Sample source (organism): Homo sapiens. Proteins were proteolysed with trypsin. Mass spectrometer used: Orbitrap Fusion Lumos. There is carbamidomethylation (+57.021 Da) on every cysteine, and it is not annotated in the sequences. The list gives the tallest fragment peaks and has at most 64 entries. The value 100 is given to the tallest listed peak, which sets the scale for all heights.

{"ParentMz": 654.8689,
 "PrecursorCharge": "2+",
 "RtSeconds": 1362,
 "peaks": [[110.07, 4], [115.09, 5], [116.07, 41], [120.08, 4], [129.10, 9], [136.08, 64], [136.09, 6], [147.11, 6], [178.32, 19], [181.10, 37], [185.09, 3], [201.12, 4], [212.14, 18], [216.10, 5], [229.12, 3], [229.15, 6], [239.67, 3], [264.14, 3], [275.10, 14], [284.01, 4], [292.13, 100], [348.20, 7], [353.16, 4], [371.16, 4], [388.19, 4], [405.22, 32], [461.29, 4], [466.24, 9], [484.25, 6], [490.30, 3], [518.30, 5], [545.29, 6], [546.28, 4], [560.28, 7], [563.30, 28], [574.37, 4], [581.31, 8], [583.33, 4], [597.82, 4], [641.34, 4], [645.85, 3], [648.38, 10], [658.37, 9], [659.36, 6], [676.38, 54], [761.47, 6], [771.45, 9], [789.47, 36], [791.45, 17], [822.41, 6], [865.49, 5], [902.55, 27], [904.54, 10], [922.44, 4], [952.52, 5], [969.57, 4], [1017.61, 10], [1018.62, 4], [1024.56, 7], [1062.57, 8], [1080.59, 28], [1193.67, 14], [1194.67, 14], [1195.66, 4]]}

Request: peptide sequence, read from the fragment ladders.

The precursor ion (m/z 654.8689, charge 2+) has a neutral mass of 1307.723 Da.

Beginning at water plus a proton (19.018), read the y ions from the C-terminus:
y1 116.07: +97.05 = P
y2 229.15: +113.08 = L/I
y 581.31: +352.16 = a gap (residues unknown)
y 791.45: +210.14 = a gap consistent with L/I + P
y 904.54: +113.09 = L/I
y 1017.61: +113.07 = L/I
Between the last y ion and the whole peptide (MH+): 291.12 = a gap consistent with Q + Y

Reading the b ions from the N-terminus, with a proton (1.007) as the start:
b2 292.13: +291.12 = a gap consistent with Q + Y
b3 405.22: +113.09 = L/I
b4 518.30: +113.08 = L/I
b 865.49: +347.19 = a gap (residues unknown)
b 952.52: +87.03 = S
b 1080.59: +128.07 = Q
b 1193.67: +113.08 = L/I
(MH+ - H2O) less the final b ion: 97.05 = P

Across the two ladders, b 865.49 to the complement of y 581.31: 137.06 = H

So far the sequence reads [291.12]LL[210.14]HSQLP, with masses in place of the unread parts. Leu and Ile weigh the same, so both are written L.

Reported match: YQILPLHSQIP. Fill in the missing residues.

291.12 = YQ (calculated 291.122)
210.14 = PL (calculated 210.137)
The whole peptide comes to 1307.724 Da, against 1307.723 measured.

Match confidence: high
Matched peaks:
110.07	H immonium
116.07	y1
136.08	Y immonium
216.10	int SQ
229.15	y2
264.14	a2
275.10	b2-NH3
292.13	b2
348.20	int PLH
353.16	int HSQ
388.19	b3-NH3
405.22	b3
461.29	int LPLH
466.24	int LHSQ
490.30	a4
518.30	b4
563.30	y5-H2O
581.31	y5
676.38	y6-H2O
791.45	y7
865.49	b7
904.54	y8
952.52	b8
1017.61	y9
1062.57	b9-H2O
1080.59	b9
1193.67	b10
1194.67	b10 isotope